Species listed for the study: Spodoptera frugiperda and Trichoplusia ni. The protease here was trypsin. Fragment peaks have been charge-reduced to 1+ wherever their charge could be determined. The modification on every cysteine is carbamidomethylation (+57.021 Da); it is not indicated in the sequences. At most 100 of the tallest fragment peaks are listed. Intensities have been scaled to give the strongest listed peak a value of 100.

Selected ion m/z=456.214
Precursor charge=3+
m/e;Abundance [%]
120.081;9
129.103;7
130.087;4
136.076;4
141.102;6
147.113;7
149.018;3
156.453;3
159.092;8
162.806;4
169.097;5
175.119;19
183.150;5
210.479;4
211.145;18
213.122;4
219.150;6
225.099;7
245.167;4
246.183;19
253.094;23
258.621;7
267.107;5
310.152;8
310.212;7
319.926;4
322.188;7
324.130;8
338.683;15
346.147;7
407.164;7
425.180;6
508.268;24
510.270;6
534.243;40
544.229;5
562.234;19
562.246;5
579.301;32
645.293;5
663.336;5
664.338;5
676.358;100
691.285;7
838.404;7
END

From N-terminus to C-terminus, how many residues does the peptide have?
11 residues in total.

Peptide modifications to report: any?
No modification to report.

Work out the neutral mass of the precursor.
1365.620 Da, the result of (m/z minus 1.00728) times 3.

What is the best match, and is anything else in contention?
{"DHATHEPAWFR": "firm, 99%"}

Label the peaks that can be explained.
  175.119 y1
  322.188 y2
  508.268 y3
  579.301 y4
  676.358 y5
  338.683 y5 2+
  253.094 b2
  324.130 b3
  425.180 b4
  562.234 b5
  691.285 b6
  346.147 b6 2+
  407.164 b4-H2O
  544.229 b5-H2O
  225.099 a2
  534.243 a5
  141.102 int. PA-CO
  169.097 int. PA
  310.152 int. HAT
  120.081 immonium F
  159.092 immonium W

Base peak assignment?
The ion y5 accounts for m/z 676.358: the last 5 residues (PAWFR), charge 1+.

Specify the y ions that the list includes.
y1, y2, y3, y4 and y5.

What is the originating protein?
Oxysterol-binding protein (LOC113493943, A0A7E5VHI8, Trichoplusia ni), residues 2127 to 2137.